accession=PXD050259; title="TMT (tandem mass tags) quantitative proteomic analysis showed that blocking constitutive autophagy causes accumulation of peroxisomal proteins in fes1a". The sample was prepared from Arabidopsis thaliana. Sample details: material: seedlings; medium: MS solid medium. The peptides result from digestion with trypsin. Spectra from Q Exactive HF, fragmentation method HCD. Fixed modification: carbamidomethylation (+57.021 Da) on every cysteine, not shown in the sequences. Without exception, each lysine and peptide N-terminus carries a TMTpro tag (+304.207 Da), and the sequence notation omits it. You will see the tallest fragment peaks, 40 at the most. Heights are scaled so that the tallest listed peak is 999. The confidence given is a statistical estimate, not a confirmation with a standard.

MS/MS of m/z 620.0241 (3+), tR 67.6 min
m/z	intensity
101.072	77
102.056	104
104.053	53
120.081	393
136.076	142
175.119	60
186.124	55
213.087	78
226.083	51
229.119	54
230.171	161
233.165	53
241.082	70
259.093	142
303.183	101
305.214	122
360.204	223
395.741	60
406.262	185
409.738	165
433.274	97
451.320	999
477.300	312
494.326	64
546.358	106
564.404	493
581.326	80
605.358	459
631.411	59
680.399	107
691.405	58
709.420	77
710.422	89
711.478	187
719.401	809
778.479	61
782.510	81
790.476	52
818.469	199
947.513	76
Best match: TAQNVEEAFIK [99%]
Precursor mass error: +0.6 ppm | Intensity explained: 71% | Bond coverage: 10 of 10 | Protein match: Ras-related protein RABB1c (RABB1C, P92963) | Location: 152-162 | Protein's organism: Arabidopsis thaliana | Precursor neutral mass: 1857.050 Da | Order taken from the database: none
Identified fragments: {"101.07": "imm. Q", "102.06": "imm. E", "120.08": "imm. F", "229.12": "int VE", "241.08": "int EE-H2O", "259.09": "int EE", "305.21": "cleaved tag", "406.26": "b1+", "451.32": "y1+", "477.30": "b2+", "564.40": "y2+", "605.36": "b3+", "691.41": "a4+", "711.48": "y3+", "719.40": "b4+", "782.51": "y4+", "790.48": "a5+", "818.47": "b5+", "947.51": "b6+"}